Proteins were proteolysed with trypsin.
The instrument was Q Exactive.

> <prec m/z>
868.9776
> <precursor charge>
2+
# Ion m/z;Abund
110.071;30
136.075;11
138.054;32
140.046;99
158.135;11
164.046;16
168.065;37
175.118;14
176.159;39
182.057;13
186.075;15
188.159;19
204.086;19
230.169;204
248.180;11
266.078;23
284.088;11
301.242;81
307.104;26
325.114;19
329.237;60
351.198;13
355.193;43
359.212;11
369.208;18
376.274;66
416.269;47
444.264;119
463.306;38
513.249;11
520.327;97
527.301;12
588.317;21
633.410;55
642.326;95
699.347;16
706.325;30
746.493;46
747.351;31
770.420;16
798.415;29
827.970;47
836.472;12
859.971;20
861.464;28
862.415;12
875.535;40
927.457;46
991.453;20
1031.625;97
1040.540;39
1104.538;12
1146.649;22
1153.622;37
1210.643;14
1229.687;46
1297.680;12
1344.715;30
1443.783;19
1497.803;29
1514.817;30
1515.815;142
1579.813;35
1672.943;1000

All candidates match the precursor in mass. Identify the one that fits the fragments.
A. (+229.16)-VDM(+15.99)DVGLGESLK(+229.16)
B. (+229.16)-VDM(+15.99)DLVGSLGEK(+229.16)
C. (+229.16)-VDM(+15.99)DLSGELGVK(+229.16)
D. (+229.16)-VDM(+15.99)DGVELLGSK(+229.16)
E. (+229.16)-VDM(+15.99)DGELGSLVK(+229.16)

Choice D ((+229.16)-VDM(+15.99)DGVELLGSK(+229.16)). The b and y ion matches total 8 for A, 6 for B, 6 for C, 14 for D and 6 for E.

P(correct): 99%
Identified fragments:
| m/z | ion |
|---|---|
| 230.169 | tag ion |
| 301.242 | a1 |
| 329.237 | b1 |
| 376.274 | y1 |
| 416.269 | a2 |
| 444.264 | b2 |
| 463.306 | y2 |
| 520.327 | y3 |
| 527.301 | b3-CH4SO |
| 633.410 | y4 |
| 642.326 | b4-CH4SO |
| 699.347 | b5-CH4SO |
| 706.325 | b4 |
| 746.493 | y5 |
| 798.415 | b6-CH4SO |
| 859.971 | parent-H2O(2+) |
| 862.415 | b6 |
| 875.535 | y6 |
| 927.457 | b7-CH4SO |
| 991.453 | b7 |
| 1031.625 | y8 |
| 1040.540 | b8-CH4SO |
| 1104.538 | b8 |
| 1146.649 | y9 |
| 1153.622 | b9-CH4SO |
| 1210.643 | b10-CH4SO |
| 1229.687 | y10-CH4SO |
| 1297.680 | b11-CH4SO |
| 1344.715 | y11-CH4SO |